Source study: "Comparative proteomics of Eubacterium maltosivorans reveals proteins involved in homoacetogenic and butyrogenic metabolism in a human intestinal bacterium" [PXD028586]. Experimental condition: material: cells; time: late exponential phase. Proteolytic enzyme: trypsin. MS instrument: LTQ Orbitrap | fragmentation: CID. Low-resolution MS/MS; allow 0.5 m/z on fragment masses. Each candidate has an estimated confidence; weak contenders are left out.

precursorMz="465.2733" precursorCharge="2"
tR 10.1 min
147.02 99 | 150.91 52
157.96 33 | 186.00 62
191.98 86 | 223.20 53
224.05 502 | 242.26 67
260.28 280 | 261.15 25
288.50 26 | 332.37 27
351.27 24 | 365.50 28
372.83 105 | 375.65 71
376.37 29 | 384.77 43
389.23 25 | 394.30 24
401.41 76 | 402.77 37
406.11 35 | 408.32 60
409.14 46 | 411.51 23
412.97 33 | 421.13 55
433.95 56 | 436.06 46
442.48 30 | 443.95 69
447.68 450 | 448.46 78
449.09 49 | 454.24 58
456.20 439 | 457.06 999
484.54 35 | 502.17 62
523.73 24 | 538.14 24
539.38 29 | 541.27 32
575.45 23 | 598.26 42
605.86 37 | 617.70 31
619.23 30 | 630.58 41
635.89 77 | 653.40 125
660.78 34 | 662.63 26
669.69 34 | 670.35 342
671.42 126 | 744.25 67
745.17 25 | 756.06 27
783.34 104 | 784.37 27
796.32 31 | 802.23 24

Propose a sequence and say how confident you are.
#1 NANKIEIK: 99%

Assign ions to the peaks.
y1: 147.02
a2: 157.96
b2: 186.00
y2: 260.28
y6++: 372.83
y3: 389.23
parent-H2O++: 456.20
parent-NH3++: 457.06
y4: 502.17
b5: 541.27
b6-NH3: 653.40
b6: 670.35
b6 13C: 671.42
b7: 783.34
b7 13C: 784.37

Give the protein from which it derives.
Large ribosomal subunit protein uL23 (rplW, A0A4P9C8C2), residues 33 to 40.

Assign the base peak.
m/z 457.06 is identified as parent-NH3++, representing the whole peptide after loss of ammonia.

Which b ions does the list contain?
b2, b5, b6 and b7.

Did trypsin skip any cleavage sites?
Yes: after K4 (1 in all).